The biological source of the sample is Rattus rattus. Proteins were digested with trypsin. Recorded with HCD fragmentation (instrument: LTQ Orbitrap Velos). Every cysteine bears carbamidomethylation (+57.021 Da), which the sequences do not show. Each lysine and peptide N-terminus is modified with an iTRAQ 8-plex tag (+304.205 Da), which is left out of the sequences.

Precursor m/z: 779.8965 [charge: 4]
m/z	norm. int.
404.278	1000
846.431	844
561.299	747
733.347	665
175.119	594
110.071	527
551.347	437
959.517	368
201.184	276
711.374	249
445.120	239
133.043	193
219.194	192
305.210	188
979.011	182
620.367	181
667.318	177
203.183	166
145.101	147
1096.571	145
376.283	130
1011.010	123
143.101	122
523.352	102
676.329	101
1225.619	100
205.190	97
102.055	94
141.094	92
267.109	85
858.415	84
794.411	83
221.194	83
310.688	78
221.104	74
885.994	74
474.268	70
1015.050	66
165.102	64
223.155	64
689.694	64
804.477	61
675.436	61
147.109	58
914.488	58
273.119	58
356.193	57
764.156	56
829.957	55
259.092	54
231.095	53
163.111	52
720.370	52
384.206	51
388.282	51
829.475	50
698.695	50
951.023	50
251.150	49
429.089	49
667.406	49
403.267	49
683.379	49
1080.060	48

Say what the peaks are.
102.055 [imm E]; 110.071 [imm H]; 133.043 [imm C(cam)]; 175.119 [y1]; 223.155 [int(HL-CO)]; 231.095 [int(TE)]; 251.150 [int(HL)]; 259.092 [int(EE)]; 267.109 [int(EH)]; 273.119 [y2-NH3]; 305.210 [intact tag]; 376.283 [a1]; 404.278 [b1]; 474.268 [y4]; 523.352 [a2]; 551.347 [b2]; 561.299 [y5]; 675.436 [int(ELK)]; 676.329 [y6]; 683.379 [a3]; 711.374 [b3]; 733.347 [y7]; 794.411 [b4-CH4SO]; 804.477 [int(EELK)]; 829.475 [y12(2+)]; 846.431 [y8]; 858.415 [b4]; 885.994 [y13(2+)]; 959.517 [y9]; 1011.010 [b11(2+)]; 1015.050 [y15(2+)]; 1096.571 [y10]; 1225.619 [y11]

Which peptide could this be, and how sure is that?
VFCM[Oxidation]TEEELKEHLLGDSAIDR (prob. 99%)

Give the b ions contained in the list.
b1, b2, b3, b4 and b11.